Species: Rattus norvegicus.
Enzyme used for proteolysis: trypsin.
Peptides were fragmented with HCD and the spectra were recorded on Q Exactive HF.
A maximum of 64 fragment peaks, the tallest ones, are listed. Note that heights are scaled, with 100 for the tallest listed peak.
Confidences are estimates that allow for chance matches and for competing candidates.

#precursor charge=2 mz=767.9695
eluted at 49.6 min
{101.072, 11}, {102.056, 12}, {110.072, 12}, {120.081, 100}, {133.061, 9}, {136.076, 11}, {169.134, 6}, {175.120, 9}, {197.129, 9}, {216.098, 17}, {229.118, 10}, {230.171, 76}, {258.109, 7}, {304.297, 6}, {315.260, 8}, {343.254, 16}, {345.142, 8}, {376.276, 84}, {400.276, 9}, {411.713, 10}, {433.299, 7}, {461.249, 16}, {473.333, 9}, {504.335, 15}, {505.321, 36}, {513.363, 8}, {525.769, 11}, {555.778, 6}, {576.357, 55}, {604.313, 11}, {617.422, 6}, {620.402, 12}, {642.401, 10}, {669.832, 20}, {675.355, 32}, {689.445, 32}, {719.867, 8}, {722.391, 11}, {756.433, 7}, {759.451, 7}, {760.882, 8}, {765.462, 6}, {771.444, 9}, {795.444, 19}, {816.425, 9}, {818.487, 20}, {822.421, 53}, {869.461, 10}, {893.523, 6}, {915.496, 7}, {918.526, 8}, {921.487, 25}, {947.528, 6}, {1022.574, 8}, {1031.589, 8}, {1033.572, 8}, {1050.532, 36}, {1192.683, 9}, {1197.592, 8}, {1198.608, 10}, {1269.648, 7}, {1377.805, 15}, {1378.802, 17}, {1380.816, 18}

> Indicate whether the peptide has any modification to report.
Yes. To be listed: a TMT 6/10/11-plex tag on the N-terminus and a TMT 6/10/11-plex tag on K9.

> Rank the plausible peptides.
1) (tmt)-LGLEEFLQK(tmt), probability 0.99

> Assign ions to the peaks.
ion	m/z
y1 +K(tmt)	376.276
y2 +Q	504.335
y3 +L	617.422
y5 +EF	893.523
y6 +E	1022.574
y8 +GL	1192.683
b1 +(tmt)-L	343.254
b2 +G	400.276
b3 +L	513.363
b4 +E	642.401
b5 +E	771.444
b6 +F	918.526
b7 +L	1031.589
a1	315.260
prec-NH3 2+	759.451
immonium Q	101.072
immonium E	102.056
immonium F	120.081
whole tag	230.171

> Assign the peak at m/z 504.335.
The ion y2 accounts for m/z 504.335: the last 2 residues (QK), charge 1+.

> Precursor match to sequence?
Theoretical m/z = 767.9659, thus error = +4.7 ppm.